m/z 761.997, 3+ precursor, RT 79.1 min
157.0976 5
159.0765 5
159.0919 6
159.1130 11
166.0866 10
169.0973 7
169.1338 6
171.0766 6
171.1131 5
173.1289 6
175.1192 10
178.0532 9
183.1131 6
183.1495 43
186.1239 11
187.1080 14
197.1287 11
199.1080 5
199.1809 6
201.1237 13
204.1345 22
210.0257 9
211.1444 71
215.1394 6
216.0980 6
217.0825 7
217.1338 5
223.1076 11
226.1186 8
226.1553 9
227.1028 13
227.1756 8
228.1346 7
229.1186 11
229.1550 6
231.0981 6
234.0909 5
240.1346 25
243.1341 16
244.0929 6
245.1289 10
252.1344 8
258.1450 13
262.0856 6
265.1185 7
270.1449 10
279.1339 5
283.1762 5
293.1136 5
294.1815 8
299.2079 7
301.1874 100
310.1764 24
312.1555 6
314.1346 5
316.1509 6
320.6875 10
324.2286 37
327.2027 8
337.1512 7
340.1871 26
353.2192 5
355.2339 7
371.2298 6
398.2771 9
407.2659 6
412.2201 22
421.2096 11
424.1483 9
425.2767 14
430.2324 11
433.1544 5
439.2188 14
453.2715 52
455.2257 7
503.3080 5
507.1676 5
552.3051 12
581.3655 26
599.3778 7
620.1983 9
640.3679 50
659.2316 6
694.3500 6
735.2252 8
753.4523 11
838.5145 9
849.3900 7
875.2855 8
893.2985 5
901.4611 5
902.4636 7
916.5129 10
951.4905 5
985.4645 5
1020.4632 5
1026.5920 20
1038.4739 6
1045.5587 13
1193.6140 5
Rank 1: C[Carbamidomethyl]TDNEDGTC[Carbamidomethyl]TVEYLPVEPGK, probability 90%
Intensity explained: 19%; Bond coverage: 7 of 19; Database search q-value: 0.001; Stretches of unproven order: C1-T2, D3-E5, G7-T8, C9-V16, G19-K20
Fragment matches: 204.1345: y2, 301.1874: y3, 430.2324: y4, 262.0856: b2, 620.1983: b5, 735.2252: b6, 893.2985: b8, 186.1239: y2-H2O, 187.1080: y2-NH3, 283.1762: y3-H2O, 412.2201: y4-H2O, 875.2855: b8-H2O, 234.0909: a2

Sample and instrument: Sample conditions: organism: Montipora capitata; material: coral tissue and skeletal matrix. The digesting enzyme was trypsin. MS/MS on Q Exactive, fragmentation by HCD.